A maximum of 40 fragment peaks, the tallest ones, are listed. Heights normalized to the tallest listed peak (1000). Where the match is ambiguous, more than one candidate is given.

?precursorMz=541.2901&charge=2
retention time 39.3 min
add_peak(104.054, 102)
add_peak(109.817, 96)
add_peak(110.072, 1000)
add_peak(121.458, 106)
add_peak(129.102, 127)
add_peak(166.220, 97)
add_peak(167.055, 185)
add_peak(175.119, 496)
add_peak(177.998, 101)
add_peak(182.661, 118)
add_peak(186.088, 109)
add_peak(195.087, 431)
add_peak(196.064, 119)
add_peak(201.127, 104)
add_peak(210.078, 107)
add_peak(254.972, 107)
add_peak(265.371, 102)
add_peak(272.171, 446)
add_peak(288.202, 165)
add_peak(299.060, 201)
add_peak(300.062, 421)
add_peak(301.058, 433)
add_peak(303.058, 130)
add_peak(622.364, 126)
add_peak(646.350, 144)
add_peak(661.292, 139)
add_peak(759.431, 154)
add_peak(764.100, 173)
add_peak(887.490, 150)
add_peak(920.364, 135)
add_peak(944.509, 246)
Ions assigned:
* 175.119 = y1 +R
* 288.202 = y2 +L
* 646.350 = y6
* 759.431 = y7 +I
* 887.490 = y8 +Q
* 944.509 = y9 +G
* 195.087 = b2 +HG
* 186.088 = int GQ
* 110.072 = imm(H)
Best match: HGQISAAELR - 99%
Formula: C45H76N16O15
Explained intensity: 44%
Protein match: Zinc finger protein 292 (Zfp292, Q9Z2U2)
Protein positions: 892-901
Observed mass: 1080.566 Da
Residues whose order the peaks leave open: S5-E8

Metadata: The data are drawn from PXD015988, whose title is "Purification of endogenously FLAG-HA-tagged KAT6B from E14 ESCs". Sample source (organism): Mus musculus. The sample: strain: E14 embryonic stem cells; material: nuclear extract; genotype: endogenous N-terminal FLAG-HA-tagged Kat6b; treatment: FLAG affinity purification, bait KAT6B; extract: anti-FLAG pull-down eluate, in-gel trypsin digest. Protein digestion was performed with trypsin. How were the spectra acquired? On Orbitrap Fusion Lumos, using HCD.